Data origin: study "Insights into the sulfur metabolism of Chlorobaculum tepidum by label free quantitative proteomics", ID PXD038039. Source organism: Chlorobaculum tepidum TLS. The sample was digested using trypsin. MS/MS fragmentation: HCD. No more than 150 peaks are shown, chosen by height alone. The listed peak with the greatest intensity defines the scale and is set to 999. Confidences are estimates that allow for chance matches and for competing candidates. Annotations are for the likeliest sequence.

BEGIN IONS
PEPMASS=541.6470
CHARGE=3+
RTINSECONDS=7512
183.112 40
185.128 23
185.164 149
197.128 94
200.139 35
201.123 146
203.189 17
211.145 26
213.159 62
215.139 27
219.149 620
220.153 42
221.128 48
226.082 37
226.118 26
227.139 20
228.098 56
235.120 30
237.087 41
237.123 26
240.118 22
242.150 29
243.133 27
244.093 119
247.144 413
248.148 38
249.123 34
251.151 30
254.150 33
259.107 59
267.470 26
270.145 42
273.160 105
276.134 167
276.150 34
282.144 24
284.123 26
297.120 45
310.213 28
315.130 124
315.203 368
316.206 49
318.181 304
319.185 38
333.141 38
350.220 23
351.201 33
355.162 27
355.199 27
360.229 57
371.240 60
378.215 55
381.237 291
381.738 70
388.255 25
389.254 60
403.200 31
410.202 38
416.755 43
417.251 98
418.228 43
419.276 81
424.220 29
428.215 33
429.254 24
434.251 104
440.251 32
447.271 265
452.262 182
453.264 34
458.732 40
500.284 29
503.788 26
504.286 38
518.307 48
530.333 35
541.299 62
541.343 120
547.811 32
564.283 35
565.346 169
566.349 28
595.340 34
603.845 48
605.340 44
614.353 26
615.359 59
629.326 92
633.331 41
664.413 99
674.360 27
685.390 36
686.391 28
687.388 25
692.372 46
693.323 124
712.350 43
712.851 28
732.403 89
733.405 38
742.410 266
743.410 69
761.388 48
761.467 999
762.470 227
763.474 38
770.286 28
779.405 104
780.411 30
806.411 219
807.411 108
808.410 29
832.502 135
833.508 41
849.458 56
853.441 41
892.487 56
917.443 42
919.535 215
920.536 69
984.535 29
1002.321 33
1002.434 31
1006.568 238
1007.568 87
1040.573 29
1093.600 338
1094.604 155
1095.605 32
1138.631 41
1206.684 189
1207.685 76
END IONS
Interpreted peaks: y3 = 315.20, y4 = 452.26, y5 = 565.35, y6 = 664.41, y7 = 761.47, y7^2 = 381.24, y8 = 832.50, y8^2 = 416.76, y9 = 919.54, y10 = 1006.57, y10^2 = 503.79, y11 = 1093.60, y12 = 1206.68, y12^2 = 603.85, b3 = 318.18, b4 = 417.25, b5 = 530.33, y2-18 = 200.14, y2-17 = 201.12, y4-18 = 434.25, b11-18 = 1040.57, a4 = 389.25, VL-28 internal = 185.16, PV internal = 197.13, VL internal = 213.16, VF-28 internal = 219.15, HP internal = 235.12, VF internal = 247.14, LH internal = 251.15, PVL internal = 310.21, SSSA internal = 333.14, VLH internal = 350.22, SAPV internal = 355.20, FVL internal = 360.23, PVLH internal = 447.27, PVLHPA internal = 615.36, VF-28 internal iso1 = 220.15, VF internal iso1 = 248.15, y3 iso1 = 316.21, b3 iso1 = 319.19, y7^2 iso1 = 381.74, y4 iso1 = 453.26, y5 iso1 = 566.35, y7 iso1 = 762.47, y7 iso2 = 763.47, y8 iso1 = 833.51, y9 iso1 = 920.54, y10 iso1 = 1007.57, y11 iso1 = 1094.60, y11 iso2 = 1095.61, y12 iso1 = 1207.69
Best match: AVFVLSSSAPVLHPAK
Certainty: 99%
Competing matches: none close
PTMs: none
Monoisotopic mass: 1621.9192 Da
Intensity explained: 63%
Bond coverage: 11 of 15
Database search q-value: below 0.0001
Protein: MoaA/nifB/pqqE family protein (CT1440, Q8KCI1)
Protein positions: 224-239
Taxon: Chlorobaculum tepidum